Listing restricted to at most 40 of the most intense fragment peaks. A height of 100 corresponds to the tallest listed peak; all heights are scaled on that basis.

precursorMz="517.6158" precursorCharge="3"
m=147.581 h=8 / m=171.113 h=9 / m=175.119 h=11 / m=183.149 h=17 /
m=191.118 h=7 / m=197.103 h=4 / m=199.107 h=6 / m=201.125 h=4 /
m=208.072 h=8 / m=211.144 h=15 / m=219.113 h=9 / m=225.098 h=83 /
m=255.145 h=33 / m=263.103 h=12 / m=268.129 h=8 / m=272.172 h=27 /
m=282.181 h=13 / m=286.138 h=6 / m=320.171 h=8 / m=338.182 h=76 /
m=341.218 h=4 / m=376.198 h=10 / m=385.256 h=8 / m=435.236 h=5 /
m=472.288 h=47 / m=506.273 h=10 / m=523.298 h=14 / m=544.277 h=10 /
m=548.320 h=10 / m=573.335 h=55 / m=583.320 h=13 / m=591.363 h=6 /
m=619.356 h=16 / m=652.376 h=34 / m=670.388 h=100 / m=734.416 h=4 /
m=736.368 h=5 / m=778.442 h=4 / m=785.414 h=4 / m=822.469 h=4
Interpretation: SHIPLAFDPTSIPR
Probability: 99%
Mods: none
Calculated monoisotopic mass: 1549.8253 Da
Mass error: +0.2 ppm
Explained intensity: 88%
Cleavages seen: 12 of 13
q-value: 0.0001
What each peak is: 171.113 PT-CO internal, 175.119 y1, 183.149 IP-CO internal, 191.118 AF-CO internal, 197.103 a2, 199.107 PT internal, 201.125 SI internal, 211.144 IP internal, 219.113 AF internal, 225.098 b2, 255.145 y2-NH3, 263.103 FD internal, 268.129 PTS-H2O internal, 272.172 y2, 282.181 PLA internal, 286.138 PTS internal, 320.171 b3-H2O, 338.182 b3, 385.256 y3, 435.236 b4, 472.288 y4, 544.277 PLAFD internal, 548.320 b5, 573.335 y5, 591.363 a6, 619.356 b6, 652.376 y6-H2O, 670.388 y6, 785.414 y7

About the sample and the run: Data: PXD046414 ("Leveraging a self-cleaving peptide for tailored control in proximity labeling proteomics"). The sample analysed here came from Homo sapiens. Conditions of this sample: material: cells; extract: streptavidin pull-down of biotinylated proteins. The peptides result from digestion with trypsin. Spectra were acquired on Q Exactive HF. Where isotope peaks gave a fragment's charge, it was converted to its singly charged m/z.